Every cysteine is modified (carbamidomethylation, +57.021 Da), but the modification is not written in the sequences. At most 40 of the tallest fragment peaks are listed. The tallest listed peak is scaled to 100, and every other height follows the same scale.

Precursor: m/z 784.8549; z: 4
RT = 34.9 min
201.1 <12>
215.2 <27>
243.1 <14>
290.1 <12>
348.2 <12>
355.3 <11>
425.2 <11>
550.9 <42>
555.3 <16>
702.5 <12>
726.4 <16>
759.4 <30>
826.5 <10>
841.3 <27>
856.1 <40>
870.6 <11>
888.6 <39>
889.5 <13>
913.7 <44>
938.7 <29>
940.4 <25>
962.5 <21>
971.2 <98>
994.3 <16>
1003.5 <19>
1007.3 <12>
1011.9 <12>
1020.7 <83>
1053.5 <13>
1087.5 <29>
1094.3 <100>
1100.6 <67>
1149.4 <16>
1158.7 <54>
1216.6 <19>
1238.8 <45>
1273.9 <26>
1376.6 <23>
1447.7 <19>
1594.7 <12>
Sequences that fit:
* ELAEFACEFVDDGRGPAGDPDEGFTVAHK - 99%
Modifications: only the fixed ones
Bonds covered: 16 of 28
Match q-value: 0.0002
Ion assignments: a2 at 215.2; b2 at 243.1; y3 at 355.3; b4-H2O at 425.2; y10++ at 550.9; y5 at 555.3; y6 at 702.5; y7 at 759.4; y23+++ at 826.5; y17++ at 856.1; y8-H2O at 870.6; y8 at 888.6; y8 13C at 889.5; y18++ at 913.7; y19++ at 971.2; y9 at 1003.5; y20-H2O++ or y20-NH3++ at 1011.9; y20++ at 1020.7; y21++ at 1094.3; y10 at 1100.6; y22++ at 1158.7; y23++ at 1238.8; y24++ at 1273.9; y27++ at 1447.7

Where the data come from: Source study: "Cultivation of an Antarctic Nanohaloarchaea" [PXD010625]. Recorded for this sample: run type: fraction series; organism: Candidatus Nanohaloarchaeum antarcticus with Halorubrum lacusprofundi (enrichment co-culture); material: cells (whole cell protein extract); extract: SDS-PAGE gel slice, in-gel trypsin digest; fraction: gel slice below 52 kDa. The protease here was trypsin. Analysis was carried out on Orbitrap Fusion Lumos. Expect fragment mass errors of up to 0.5 m/z.